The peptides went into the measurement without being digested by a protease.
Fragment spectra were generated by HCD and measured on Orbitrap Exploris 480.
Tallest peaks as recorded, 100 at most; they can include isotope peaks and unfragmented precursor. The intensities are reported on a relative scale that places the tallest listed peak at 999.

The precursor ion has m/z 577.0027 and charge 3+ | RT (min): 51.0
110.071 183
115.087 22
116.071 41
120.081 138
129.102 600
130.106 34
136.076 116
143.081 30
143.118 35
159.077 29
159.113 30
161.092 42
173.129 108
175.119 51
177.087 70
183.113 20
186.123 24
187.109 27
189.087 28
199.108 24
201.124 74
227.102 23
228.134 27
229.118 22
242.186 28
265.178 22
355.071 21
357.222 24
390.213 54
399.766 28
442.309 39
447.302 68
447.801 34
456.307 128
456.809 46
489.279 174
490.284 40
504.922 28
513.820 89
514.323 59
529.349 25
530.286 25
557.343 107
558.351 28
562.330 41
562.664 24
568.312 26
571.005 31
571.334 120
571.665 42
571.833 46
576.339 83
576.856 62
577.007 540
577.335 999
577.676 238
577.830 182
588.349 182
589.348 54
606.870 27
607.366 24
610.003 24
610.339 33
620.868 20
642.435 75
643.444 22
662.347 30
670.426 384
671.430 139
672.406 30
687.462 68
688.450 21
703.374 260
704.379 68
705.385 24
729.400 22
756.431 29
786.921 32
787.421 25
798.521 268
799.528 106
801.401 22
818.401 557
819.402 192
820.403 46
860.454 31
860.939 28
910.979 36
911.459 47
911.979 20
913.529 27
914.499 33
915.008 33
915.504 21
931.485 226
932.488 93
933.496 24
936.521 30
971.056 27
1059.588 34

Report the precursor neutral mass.
1727.986 Da, found by subtracting 1.00728 from the m/z and multiplying the difference by 3.

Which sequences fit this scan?
TVRSILKIDDVVNTR
Confidence in the match: 0.99
Other possibilities: -

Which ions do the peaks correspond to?
173.129 (a2) | 175.119 (y1) | 183.113 (b2-H2O) | 201.124 (b2) | 229.118 (internal ID) | 242.186 (internal LK) | 357.222 (b3) | 390.213 (y3) | 399.766 (b7++) | 447.302 (b8-H2O++) | 447.801 (b8-H2O++ iso1) | 456.307 (b8++) | 456.809 (b8++ iso1) | 489.279 (y4) | 490.284 (y4 iso1) | 513.820 (b9++) | 514.323 (b9++ iso1) | 529.349 (a5) | 557.343 (b5) | 562.330 (b10-H2O++) | 571.005 (prec-H2O+++) | 571.334 (b10++) | 571.833 (b10++ iso1) | 577.007 (prec+++) | 588.349 (y5) | 589.348 (y5 iso1) | 620.868 (b11++) | 642.435 (a6) | 643.444 (a6 iso1) | 670.426 (b6) | 671.430 (b6 iso1) | 703.374 (y6) | 704.379 (y6 iso1) | 705.385 (y6 iso2) | 756.431 (y13-NH3++) | 798.521 (b7) | 799.528 (b7 iso1) | 818.401 (y7) | 819.402 (y7 iso1) | 820.403 (y7 iso2) | 931.485 (y8) | 932.488 (y8 iso1) | 933.496 (y8 iso2) | 1059.588 (y9)

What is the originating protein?
T-complex protein 1 subunit delta (CCT4, P50991, Homo sapiens), residues 525 to 539.